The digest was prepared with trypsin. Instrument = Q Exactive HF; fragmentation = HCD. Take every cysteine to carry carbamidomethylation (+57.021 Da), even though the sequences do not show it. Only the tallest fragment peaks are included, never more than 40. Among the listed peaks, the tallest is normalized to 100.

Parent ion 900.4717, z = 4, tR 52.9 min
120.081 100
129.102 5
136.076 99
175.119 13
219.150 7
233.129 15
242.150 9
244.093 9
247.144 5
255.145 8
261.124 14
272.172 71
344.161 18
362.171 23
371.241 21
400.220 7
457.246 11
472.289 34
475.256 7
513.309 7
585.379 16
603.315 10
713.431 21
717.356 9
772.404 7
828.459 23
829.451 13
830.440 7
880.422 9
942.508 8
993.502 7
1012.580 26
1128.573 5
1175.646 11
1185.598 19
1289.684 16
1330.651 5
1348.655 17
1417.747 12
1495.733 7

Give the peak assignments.
* 120.081 = imm(F)
* 136.076 = imm(Y)
* 175.119 = y1
* 219.150 = int FV-CO
* 233.129 = int PY-CO
* 242.150 = b3
* 244.093 = int DQ
* 247.144 = int FV
* 255.145 = y2-NH3
* 261.124 = int PY
* 272.172 = y2
* 344.161 = int PYT-H2O
* 362.171 = int PYT
* 371.241 = y3
* 400.220 = b5
* 472.289 = y4
* 475.256 = int LPYT
* 513.309 = b6
* 585.379 = y5
* 603.315 = int PYTIQ
* 713.431 = y6
* 717.356 = int PYTIQN
* 772.404 = b8
* 828.459 = y7
* 942.508 = b10
* 1012.580 = y9
* 1128.573 = b12
* 1175.646 = y10
* 1185.598 = b13
* 1289.684 = y11
* 1330.651 = b14-H2O
* 1348.655 = b14
* 1417.747 = y12
* 1495.733 = b15

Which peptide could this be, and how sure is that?
LGASALMQGLADGYFVLPYTIQNYLADQITVPR
Confidence: almost certain, 99%

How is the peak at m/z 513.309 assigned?
The identity of the m/z 513.309 peak is b6: the first 6 residues (LGASAL), charge 1+.

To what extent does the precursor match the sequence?
Theoretical m/z = 900.4708, thus error = +1.0 ppm.